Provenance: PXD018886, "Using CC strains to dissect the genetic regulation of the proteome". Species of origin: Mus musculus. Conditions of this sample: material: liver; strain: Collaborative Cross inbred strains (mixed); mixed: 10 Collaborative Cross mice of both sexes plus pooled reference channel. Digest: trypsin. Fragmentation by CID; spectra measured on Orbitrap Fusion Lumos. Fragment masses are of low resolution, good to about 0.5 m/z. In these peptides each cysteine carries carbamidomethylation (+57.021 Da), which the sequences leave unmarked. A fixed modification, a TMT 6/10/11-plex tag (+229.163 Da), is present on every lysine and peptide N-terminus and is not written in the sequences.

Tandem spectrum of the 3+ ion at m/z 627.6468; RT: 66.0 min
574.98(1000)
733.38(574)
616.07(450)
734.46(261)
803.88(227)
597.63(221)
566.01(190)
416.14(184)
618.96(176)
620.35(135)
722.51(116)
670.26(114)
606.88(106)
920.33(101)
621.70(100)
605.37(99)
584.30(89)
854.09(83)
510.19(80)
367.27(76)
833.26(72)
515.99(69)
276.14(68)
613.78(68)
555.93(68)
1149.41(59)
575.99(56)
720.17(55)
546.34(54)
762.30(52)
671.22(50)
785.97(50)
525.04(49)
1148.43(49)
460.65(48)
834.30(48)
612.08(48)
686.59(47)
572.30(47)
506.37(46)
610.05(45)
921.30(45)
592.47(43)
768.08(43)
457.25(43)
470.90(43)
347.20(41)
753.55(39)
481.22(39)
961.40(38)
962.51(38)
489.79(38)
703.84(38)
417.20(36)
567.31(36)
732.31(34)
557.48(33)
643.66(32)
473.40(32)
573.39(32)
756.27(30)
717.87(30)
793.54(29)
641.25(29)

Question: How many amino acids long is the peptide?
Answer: Residues: 13.

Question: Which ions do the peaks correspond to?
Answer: 574.98: y9 2+, 733.38: b4, 734.46: b4 13C, 803.88: b11 2+, 620.35: b3, 670.26: y5, 920.33: y7, 621.70: p-H2O 3+, 854.09: b12 2+, 510.19: y4, 833.26: y6, 276.14: y2, 762.30: y12 2+, 671.22: y5 13C, 1148.43: y9, 460.65: y7 2+, 834.30: y6 13C, 921.30: y7 13C, 457.25: b2, 347.20: y3, 481.22: b6 2+, 961.40: b6

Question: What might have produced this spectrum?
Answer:
  QVYLPMSYCYATR: 99%

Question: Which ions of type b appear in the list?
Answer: b2, b3, b4, b6, b11 and b12.

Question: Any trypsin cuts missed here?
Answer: It has none.